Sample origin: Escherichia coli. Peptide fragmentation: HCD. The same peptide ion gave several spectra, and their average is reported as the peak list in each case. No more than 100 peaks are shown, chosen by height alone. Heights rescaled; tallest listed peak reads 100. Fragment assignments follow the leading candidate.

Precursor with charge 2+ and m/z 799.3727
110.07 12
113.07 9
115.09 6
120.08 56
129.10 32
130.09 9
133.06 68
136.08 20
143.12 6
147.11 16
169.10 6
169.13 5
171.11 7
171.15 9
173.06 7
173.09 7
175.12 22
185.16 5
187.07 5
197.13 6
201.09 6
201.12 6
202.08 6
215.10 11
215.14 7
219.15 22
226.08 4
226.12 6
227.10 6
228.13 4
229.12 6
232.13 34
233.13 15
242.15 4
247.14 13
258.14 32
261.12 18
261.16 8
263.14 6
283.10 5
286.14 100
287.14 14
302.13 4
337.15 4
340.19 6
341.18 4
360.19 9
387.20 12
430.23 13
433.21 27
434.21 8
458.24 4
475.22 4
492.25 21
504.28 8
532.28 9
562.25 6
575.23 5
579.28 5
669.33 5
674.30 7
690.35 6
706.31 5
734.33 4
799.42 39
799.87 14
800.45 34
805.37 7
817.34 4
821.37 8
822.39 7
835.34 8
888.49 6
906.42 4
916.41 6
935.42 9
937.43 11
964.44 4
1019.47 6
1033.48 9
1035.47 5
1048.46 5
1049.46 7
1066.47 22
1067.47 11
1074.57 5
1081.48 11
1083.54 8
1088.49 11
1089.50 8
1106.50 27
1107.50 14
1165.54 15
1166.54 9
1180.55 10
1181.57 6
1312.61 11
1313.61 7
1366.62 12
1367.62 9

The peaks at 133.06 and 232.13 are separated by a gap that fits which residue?
Gap 99.07: valine (V), residue mass 99.07.

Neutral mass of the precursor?
The value is 1596.731 Da, the product of (m/z − 1.00728) and 2.

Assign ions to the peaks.
133.06 y_1, 232.13 y_2, 492.25 y_4, 579.28 y_5, 937.43 y_8, 1066.47 y_9, 1165.54 y_10, 1312.61 y_11, 173.06 b_2, 286.14 b_3, 433.21 b_4, 532.28 b_5, 1019.47 b_9, 1106.50 b_10, 1366.62 b_12, 215.10 y_2-NH3, 475.22 y_4-NH3, 562.25 y_5-NH3, 805.37 y_7-NH3, 1048.46 y_9-H2O, 1088.49 b_10-H2O, 258.14 a_3, 504.28 a_5, 143.12 GI-CO internal, 171.11 GI internal, 201.12 VE-CO internal, 219.15 FV-CO internal, 229.12 VE internal, 233.13 PY-CO internal, 247.14 FV internal, 261.12 PY internal, 261.16 IF internal, 263.14 YV internal, 360.19 PYV internal, 120.08 imm(F), 136.08 imm(Y), 287.14 b_3 13C, 434.21 b_4 13C, 1067.47 y_9 13C, 1089.50 b_10-H2O 13C, 1107.50 b_10 13C, 1166.54 y_10 13C, 1313.61 y_11 13C, 1367.62 b_12 13C

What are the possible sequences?
DGIFVEDKDSPYVN (0.99)